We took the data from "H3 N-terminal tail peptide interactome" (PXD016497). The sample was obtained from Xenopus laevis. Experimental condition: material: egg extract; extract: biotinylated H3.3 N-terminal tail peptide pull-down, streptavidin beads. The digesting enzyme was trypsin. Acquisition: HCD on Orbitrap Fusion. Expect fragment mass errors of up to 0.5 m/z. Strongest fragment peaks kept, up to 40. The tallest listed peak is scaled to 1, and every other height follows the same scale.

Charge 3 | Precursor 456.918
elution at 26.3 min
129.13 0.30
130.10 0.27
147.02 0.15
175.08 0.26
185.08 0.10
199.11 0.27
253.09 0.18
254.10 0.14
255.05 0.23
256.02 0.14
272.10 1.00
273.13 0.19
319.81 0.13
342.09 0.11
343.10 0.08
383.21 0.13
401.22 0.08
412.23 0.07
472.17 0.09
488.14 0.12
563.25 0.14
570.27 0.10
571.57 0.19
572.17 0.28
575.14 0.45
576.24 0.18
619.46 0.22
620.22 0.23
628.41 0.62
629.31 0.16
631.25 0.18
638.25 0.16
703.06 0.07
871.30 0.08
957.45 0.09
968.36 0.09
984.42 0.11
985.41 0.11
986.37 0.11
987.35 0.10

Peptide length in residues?
11 residues.

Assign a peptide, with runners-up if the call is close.
ILRPWQSSEPR
Estimated probability: 99%

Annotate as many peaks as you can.
- 175.08: y1
- 199.11: a2
- 255.05: y2-NH3
- 272.10: y2
- 383.21: b3
- 401.22: y3
- 488.14: y4
- 572.17: y9²⁺
- 575.14: y5
- 576.24: y5 13C
- 619.46: y10-H2O²⁺
- 628.41: y10²⁺
- 871.30: y7-H2O
- 968.36: y8-H2O or b8
- 986.37: y8

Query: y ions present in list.
y1, y2, y3, y4, y5, y8, y9 and y10.

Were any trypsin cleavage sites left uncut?
No site was missed.

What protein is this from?
Branchpoint-bridging protein (XELAEV_18024162mg, A0A974CX82), residues 330 to 340; number of other genes with the same peptide: 1.

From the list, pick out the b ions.
b3.